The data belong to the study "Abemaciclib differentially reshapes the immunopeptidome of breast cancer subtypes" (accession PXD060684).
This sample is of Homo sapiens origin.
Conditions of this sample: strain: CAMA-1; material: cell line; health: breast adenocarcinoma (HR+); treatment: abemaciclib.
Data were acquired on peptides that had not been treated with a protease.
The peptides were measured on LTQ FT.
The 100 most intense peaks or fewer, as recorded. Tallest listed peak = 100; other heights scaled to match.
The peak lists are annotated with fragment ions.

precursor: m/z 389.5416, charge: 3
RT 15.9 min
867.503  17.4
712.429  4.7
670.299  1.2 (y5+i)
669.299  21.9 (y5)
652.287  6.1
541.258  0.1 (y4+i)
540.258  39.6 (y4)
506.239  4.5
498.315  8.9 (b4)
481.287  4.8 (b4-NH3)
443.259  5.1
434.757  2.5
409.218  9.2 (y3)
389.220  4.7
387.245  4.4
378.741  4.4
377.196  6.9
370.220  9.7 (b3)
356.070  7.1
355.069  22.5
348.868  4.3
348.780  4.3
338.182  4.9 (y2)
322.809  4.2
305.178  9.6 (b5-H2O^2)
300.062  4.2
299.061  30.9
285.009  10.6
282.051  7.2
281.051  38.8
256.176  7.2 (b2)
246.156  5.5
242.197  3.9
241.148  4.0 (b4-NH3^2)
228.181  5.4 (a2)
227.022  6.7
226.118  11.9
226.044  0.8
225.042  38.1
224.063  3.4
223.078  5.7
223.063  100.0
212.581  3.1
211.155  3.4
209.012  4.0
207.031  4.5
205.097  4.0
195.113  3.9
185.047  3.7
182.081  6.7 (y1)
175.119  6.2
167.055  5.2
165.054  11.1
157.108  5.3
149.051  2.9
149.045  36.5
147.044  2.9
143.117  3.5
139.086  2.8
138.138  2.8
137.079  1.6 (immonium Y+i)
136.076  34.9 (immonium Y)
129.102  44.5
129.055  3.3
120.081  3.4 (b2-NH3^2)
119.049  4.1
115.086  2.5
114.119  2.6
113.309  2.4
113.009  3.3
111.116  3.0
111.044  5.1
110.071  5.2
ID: RVNKEMARY, 99%
Modifications: none; Monoisotopic mass: 1165.6026 Da; Precursor error: +0.3 ppm; Intensity explained: 24%; Backbone bonds with an ion: 7 of 8; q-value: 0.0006; Source protein: Histone RNA hairpin-binding protein (SLBP, Q14493); Residues: 87-95; Protein's organism: Homo sapiens; Order not fixed by the main ion series: R1-V2